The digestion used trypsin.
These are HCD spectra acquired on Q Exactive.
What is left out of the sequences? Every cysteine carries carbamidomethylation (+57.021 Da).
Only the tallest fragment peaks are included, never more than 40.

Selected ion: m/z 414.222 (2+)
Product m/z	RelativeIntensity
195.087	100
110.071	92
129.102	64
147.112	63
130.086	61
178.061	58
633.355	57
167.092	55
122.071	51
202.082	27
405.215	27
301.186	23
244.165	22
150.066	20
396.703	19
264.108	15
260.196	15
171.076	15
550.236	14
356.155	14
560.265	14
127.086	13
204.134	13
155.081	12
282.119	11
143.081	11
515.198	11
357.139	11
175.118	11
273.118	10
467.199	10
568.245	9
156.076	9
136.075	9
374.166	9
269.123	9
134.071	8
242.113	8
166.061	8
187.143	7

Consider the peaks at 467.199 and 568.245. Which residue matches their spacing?
The gap comes to 101.046. The residue that fits is threonine (T), residue mass 101.048.

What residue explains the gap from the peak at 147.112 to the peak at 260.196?
Gap of 113.084 observed, consistent with residue mass 113.084 for leucine or isoleucine (L/I).

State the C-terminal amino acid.
It is lysine (K).

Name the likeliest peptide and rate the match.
{"GHSNATIK": "confident"}

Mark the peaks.
110.071: immonium H
129.102: y1-H2O
130.086: y1-NH3
147.112: y1
167.092: a2
195.087: b2
202.082: int(SN)
260.196: y2
264.108: b3-H2O
273.118: int(SNA)
282.119: b3
374.166: int(SNAT)
405.215: precursor-H2O(2+)
467.199: b5
550.236: b6-H2O
568.245: b6
633.355: y6

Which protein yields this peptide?
Phosphoglycerate mutase family protein (Bm6322, A0A4E9FJB8), residues 79 to 86.

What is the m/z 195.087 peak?
m/z 195.087 is identified as b2, representing the first 2 residues (GH), charge 1+.